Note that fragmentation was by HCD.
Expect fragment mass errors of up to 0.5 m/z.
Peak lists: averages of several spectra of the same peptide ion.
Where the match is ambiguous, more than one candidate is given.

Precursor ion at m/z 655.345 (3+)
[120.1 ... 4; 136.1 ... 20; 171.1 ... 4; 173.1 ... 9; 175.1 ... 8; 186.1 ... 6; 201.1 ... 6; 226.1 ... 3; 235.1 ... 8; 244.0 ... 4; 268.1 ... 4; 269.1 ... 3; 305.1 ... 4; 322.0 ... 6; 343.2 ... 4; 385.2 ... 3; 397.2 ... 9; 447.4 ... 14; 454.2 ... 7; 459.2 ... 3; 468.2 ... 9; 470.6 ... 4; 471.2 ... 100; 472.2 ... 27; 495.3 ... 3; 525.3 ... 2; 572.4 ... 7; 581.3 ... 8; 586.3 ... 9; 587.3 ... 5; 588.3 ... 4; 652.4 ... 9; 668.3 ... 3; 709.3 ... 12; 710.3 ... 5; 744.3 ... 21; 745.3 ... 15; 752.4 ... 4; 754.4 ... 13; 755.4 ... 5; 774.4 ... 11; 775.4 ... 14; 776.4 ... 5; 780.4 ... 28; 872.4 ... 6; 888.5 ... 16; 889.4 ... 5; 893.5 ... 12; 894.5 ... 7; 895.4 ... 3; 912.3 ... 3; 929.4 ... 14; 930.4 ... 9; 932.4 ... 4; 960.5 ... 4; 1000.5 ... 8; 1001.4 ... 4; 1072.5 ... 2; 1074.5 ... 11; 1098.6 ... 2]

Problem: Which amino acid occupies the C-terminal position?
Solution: R (arginine).

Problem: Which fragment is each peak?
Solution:
  175.1 y1
  268.1 b3
  397.2 b4
  447.4 b10++
  454.2 y5-NH3
  468.2 b5
  471.2 y5
  472.2 y5 13C
  581.3 b6
  586.3 y6
  587.3 y6 13C
  652.4 b7
  709.3 b8
  710.3 b8 13C
  744.3 y8
  752.4 a9
  775.4 y18-H2O++
  780.4 b9
  872.4 y9
  893.5 b10
  894.5 b10 13C
  912.3 y10-NH3
  929.4 y10
  930.4 y10 13C
  1000.5 y11
  1001.4 y11 13C
  1074.5 b13-H2O

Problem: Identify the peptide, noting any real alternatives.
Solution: PGLEALAGALAAGQSADPGAAR, probability 99%